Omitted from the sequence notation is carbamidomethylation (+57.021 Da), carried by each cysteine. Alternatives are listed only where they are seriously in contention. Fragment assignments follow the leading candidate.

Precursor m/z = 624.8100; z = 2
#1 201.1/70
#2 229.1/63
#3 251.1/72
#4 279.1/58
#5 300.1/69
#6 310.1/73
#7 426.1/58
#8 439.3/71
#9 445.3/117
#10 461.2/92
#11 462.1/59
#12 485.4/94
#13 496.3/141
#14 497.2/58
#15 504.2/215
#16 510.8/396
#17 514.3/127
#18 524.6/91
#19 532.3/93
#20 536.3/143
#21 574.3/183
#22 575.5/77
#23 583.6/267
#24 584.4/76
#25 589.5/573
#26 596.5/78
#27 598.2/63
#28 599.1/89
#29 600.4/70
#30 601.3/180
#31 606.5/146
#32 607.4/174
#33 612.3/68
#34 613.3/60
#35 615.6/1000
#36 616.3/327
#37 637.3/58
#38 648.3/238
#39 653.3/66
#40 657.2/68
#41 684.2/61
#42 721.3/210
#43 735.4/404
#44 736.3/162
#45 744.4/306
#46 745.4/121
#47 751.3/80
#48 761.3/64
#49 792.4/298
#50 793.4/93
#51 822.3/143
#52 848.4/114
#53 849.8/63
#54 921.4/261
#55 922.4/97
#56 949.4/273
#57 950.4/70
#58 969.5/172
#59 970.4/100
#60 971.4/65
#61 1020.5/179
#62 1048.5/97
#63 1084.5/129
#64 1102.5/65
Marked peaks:
y4	445.3
y5 +E	574.3
y6 +M(+15.99)	721.3
y7 +A	792.4
y8 +E	921.4
y8++	461.2
y9 +V	1020.5
y9++	510.8
b2 +EV	229.1
b3-H2O	310.1
b4-H2O	439.3
b6-H2O	657.2
b10-H2O	1084.5
a2	201.1
a3	300.1
prec-H2O++	615.6
y5 iso1	575.5
y7 iso1	793.4
y8 iso1	922.4
Call: EVVEAM(+15.99)EGQLK
Confidence: near certain
PTMs: oxidation on M6 | Error: -1.0 ppm | Share of listed intensity explained: 37% | Observed mass: 1247.605 Da

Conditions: Digested with trypsin. The data were collected using CID fragmentation. Fragment masses are of low resolution, good to about 0.5 m/z.